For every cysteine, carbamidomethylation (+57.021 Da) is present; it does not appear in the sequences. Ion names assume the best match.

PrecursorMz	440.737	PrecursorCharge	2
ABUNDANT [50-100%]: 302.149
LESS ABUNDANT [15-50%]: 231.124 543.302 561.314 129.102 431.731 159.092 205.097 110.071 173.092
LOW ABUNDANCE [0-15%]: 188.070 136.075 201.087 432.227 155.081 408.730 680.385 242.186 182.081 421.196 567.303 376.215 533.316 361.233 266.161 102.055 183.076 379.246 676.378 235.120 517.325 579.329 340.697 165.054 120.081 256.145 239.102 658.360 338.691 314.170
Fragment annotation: 205.10 y1 +W, 302.15 y2 +P, 567.30 y4 +KH, 680.39 y5 +L, 340.70 y5 2+, 376.22 y6 2+ +A, 201.09 b2 +EA, 314.17 b3 +L, 579.33 b5 +KH, 676.38 b6 +P, 338.69 b6 2+, 421.20 y3-H2O, 183.08 b2-H2O, 561.31 b5-H2O, 658.36 b6-H2O, 102.06 a1, 173.09 a2, 431.73 precursor-H2O 2+, 432.23 precursor-NH3 2+, 235.12 internal-HP, 242.19 internal-LK, 266.16 internal-KH, 379.25 internal-LKH, 110.07 imm. H, 159.09 imm. W
Plausible peptides: {"EALKHPW": "99%"}
Mods: none
Share of listed intensity explained: 63%
Bond coverage: 5 of 6
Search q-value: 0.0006
Cleavage: one end was not made by the enzyme
Residues the ladder does not order: K4-H5

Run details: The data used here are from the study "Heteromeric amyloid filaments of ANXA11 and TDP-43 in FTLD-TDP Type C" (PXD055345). The sample was prepared from Homo sapiens. Recorded for this sample: material: prefrontal cortex, sarkosyl-insoluble filament extract; clinical group: FTLD-TDP type C; extract: sarkosyl-insoluble, chymotrypsin digest; fraction: 3. Digest: chymotrypsin. MS instrument: Q Exactive Plus | fragmentation: HCD.